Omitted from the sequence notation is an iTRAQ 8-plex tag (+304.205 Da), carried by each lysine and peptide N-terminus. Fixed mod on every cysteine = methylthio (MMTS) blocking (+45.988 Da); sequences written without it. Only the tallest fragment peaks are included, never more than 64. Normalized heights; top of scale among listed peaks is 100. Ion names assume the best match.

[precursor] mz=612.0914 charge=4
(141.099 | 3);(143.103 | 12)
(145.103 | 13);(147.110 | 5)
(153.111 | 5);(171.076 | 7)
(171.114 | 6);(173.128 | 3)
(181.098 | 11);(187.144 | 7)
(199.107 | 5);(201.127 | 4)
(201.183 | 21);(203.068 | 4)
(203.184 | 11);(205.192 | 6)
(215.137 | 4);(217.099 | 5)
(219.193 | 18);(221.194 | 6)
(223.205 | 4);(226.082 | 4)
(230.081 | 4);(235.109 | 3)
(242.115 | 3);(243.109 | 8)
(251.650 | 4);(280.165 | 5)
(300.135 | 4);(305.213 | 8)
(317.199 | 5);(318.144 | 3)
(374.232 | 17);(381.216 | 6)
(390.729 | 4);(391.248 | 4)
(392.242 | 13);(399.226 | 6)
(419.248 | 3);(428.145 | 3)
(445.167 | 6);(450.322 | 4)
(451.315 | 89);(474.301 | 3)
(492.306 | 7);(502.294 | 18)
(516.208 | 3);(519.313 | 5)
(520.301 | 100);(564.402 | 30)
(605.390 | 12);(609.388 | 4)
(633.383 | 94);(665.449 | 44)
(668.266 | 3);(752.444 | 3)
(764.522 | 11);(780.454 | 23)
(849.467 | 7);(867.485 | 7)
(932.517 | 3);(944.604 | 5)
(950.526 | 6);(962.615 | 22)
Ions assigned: 451.32 [y1 +K]; 564.40 [y2 +I]; 665.45 [y3 +T]; 764.52 [y4 +V]; 962.62 [y6 +PT]; 392.24 [b1 +S]; 520.30 [b2 +Q]; 633.38 [b3 +I]; 780.45 [b4 +F]; 867.49 [b5 +S]; 944.60 [y6-H2O]; 502.29 [b2-H2O]; 849.47 [b5-H2O]; 950.53 [b6-H2O]; 492.31 [a2]; 605.39 [a3]; 181.10 [internal PT-H2O]; 187.14 [internal TI-CO]; 199.11 [internal PT]; 215.14 [internal TI]; 235.11 [internal FS]; 243.11 [internal NQ]; 445.17 [internal SDNQ]; 305.21 [cleaved tag]
Sequences that fit:
  SQIFSTASDNQPTVTIK: 0.99
Modifications: only the fixed ones; Elemental formula: C93[13C]14H177N27[15N]2O35; Monoisotopic mass: 2444.3372 Da; Mass error: -0.3 ppm; Intensity explained: 70%; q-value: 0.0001; Source protein: Endoplasmic reticulum chaperone BiP (HSPA5, P11021); Position in protein: 448-464; Protein's organism: Homo sapiens; Residues whose order the peaks leave open: T6-Q11, P12-T13

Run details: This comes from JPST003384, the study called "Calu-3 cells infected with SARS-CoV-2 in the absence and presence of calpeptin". The sample derives from Homo sapiens. Sample conditions: strain: Calu-3; material: cells. Digestion enzyme: trypsin. The mass spectrometer used for acquisition was TripleTOF 5600.